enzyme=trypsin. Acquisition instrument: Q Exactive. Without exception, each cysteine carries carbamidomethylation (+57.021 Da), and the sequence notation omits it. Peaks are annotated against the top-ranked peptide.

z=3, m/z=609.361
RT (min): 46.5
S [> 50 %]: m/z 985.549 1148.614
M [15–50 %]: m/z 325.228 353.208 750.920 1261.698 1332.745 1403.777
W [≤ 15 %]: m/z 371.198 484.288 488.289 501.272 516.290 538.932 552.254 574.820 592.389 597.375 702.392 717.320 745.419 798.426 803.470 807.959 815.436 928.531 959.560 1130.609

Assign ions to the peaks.
| m/z | ion |
|---|---|
| 484.29 | y4 |
| 597.38 | y5 |
| 815.44 | y6 |
| 928.53 | y7 |
| 985.55 | y8 |
| 1148.61 | y9 |
| 1261.70 | y10 |
| 1332.75 | y11 |
| 1403.78 | y12 |
| 702.39 | y12^2 |
| 750.92 | y13^2 |
| 798.43 | y6-NH3 |
| 1130.61 | y9-H2O |

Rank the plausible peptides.
LVIPAAIYGLW(diox)ILSHK
Conf.: highly likely, 90%
Other contenders: none